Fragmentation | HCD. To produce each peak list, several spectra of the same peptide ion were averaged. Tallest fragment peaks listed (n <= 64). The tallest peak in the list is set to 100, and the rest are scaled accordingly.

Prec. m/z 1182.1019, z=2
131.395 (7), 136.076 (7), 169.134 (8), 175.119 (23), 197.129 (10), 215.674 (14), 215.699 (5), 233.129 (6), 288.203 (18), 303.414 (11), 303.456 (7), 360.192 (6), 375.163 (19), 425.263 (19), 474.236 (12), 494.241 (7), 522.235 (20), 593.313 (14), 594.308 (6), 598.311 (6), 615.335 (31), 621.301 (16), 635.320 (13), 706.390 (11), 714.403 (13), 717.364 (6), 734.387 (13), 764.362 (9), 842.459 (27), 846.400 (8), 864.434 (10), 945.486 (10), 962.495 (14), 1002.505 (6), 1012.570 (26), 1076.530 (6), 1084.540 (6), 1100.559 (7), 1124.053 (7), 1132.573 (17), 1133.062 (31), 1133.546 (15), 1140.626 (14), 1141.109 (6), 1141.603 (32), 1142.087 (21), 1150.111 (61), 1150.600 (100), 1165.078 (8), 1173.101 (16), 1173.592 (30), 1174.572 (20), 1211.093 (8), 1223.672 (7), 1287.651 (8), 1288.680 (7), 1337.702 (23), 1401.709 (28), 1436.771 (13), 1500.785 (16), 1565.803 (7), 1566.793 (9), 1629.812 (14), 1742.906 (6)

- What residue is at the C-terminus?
  Arginine, i.e. R.

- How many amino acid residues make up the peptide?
  Peptide length = 19 residues.

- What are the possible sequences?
  VPYNFLEVNM(ox)QGIQVW(kyn)HLR
Conf.: 99%

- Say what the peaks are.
  * 136.076 = immonium Y
* 169.134 = a2
* 175.119 = y1
* 197.129 = b2
* 288.203 = y2
* 360.192 = b3
* 375.163 = int(PYN)
* 425.263 = y3
* 474.236 = b4
* 522.235 = int(PYNF)
* 593.313 = a5
* 594.308 = a5 isotope
* 598.311 = y4-NH3
* 615.335 = y4
* 621.301 = b5
* 635.320 = int(PYNFL)
* 706.390 = a6
* 714.403 = y5
* 717.364 = b6-NH3
* 734.387 = b6
* 764.362 = int(PYNFLE)
* 842.459 = y6
* 846.400 = b7-NH3
* 945.486 = y15(2+)
* 962.495 = b8
* 1002.505 = y16(2+)
* 1012.570 = y8
* 1076.530 = b9
* 1100.559 = y18-CH4SO(2+)
* 1124.053 = y18-NH3(2+)
* 1132.573 = y18(2+)
* 1133.062 = y18(2+) isotope
* 1133.546 = y18(2+) 2nd isotope
* 1140.626 = y9
* 1150.111 = parent-CH4SO(2+)
* 1150.600 = parent-CH4SO(2+) isotope
* 1173.101 = parent-H2O(2+)
* 1173.592 = parent-NH3(2+)
* 1223.672 = y10-CH4SO
* 1287.651 = y10
* 1337.702 = y11-CH4SO
* 1401.709 = y11
* 1436.771 = y12-CH4SO
* 1500.785 = y12
* 1565.803 = y13-CH4SO
* 1566.793 = y13-CH4SO isotope
* 1629.812 = y13
* 1742.906 = y14